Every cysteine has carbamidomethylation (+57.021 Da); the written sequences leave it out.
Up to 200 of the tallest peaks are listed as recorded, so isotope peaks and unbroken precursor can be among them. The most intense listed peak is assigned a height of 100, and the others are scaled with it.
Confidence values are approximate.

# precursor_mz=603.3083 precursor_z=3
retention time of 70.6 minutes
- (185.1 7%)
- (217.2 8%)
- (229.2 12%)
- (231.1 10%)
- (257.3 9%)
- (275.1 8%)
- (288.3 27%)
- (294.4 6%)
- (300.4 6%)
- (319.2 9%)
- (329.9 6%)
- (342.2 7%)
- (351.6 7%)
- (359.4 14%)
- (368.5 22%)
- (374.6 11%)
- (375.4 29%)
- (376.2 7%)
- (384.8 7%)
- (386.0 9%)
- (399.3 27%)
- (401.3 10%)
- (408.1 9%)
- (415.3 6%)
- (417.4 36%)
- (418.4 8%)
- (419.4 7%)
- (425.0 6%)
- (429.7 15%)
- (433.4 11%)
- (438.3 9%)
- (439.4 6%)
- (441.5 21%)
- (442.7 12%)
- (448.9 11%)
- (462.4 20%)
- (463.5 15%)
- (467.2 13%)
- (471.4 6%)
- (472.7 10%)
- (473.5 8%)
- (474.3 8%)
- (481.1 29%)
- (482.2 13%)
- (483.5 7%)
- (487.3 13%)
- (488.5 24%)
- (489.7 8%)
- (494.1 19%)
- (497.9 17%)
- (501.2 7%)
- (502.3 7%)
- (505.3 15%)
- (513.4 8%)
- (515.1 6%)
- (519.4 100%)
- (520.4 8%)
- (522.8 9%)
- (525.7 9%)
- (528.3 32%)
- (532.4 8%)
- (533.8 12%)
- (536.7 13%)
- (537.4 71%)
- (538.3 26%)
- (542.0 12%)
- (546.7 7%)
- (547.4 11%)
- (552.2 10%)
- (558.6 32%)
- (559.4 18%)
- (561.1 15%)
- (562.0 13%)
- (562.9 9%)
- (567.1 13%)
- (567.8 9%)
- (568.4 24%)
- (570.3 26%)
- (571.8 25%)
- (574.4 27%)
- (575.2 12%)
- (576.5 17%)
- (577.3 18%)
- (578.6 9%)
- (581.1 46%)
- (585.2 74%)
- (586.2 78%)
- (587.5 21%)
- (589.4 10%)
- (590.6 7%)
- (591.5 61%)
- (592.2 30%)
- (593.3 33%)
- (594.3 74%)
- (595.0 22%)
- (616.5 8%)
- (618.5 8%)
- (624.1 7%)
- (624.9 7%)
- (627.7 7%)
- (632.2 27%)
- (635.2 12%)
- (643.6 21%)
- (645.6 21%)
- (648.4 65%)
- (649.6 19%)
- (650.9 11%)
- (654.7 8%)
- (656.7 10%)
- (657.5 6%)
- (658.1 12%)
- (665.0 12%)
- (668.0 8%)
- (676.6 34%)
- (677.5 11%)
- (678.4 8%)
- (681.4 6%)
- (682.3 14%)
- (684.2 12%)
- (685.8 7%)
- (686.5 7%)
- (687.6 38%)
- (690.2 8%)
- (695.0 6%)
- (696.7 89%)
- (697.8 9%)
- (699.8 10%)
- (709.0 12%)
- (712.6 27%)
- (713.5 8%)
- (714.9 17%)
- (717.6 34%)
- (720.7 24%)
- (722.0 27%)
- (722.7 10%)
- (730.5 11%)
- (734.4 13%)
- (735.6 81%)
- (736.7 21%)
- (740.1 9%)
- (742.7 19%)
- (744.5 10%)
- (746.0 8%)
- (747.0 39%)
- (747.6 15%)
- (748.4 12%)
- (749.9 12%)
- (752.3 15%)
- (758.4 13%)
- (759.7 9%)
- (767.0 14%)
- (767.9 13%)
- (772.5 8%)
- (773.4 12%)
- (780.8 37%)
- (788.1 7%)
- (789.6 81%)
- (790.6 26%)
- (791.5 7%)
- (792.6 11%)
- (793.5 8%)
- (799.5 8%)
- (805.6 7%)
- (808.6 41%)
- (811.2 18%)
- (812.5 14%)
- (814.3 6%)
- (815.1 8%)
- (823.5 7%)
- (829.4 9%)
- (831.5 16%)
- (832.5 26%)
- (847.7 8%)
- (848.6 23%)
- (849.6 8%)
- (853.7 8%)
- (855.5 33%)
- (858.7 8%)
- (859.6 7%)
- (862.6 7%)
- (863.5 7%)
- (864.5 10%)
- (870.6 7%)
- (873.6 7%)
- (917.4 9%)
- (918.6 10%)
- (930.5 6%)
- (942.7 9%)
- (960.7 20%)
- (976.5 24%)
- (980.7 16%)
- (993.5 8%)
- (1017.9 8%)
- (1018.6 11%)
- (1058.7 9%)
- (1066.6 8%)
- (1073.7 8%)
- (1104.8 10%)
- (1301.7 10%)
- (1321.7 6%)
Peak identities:
| m/z | ion |
|---|---|
| 288.3 | y2 +IR |
| 375.4 | y3 +S |
| 462.4 | y4 +S |
| 519.4 | y5 +G |
| 648.4 | y6 +E |
| 735.6 | y7 +S |
| 848.6 | y8 +L |
| 1018.6 | y10 +GL |
| 574.4 | y11^2+ +E |
| 696.7 | y13^2+ +PF |
| 746.0 | y14^2+ +V |
| 789.6 | y15^2+ +S |
| 417.4 | b4 |
| 960.7 | b9 |
| 1073.7 | b10 +L |
| 537.4 | b10^2+ |
| 581.1 | b11^2+ +S |
| 645.6 | b12^2+ +E |
| 717.6 | b14^2+ +GS |
| 502.3 | y5-NH3 |
| 399.3 | b4-H2O |
| 772.5 | b7-H2O |
| 528.3 | b10-H2O^2+ |
| 808.6 | b16-H2O^2+ |
| 376.2 | y3 13C |
| 418.4 | b4 13C |
| 520.4 | y5 13C |
| 649.6 | y6 13C |
| 736.7 | y7 13C |
| 849.6 | y8 13C |
Sequence: TESVPFEGLLSEGSSIR
Posterior probability: 99%
Next best: none close
Mods: none
Elemental formula: C78H126N20O29
Error: +1.7 ppm
Backbone bonds with an ion: 12 of 16
Protein match: Seizure 6-like protein (Sez6l, Q6P1D5)
Residues: 465-481
Stretches of unproven order: T1-E2, P5-F6, G8-L9, I16-R17

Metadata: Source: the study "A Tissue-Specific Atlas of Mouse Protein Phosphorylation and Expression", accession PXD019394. Sample organism: Mus musculus. The sample: run type: fraction series; material: brain; extract: whole proteome, in-gel tryptic digest; fraction: 3. Proteins were subjected to digestion with trypsin. Precursors were fragmented using CID; instrument: LTQ Orbitrap. MS2 resolution: low (0.5 m/z tolerance).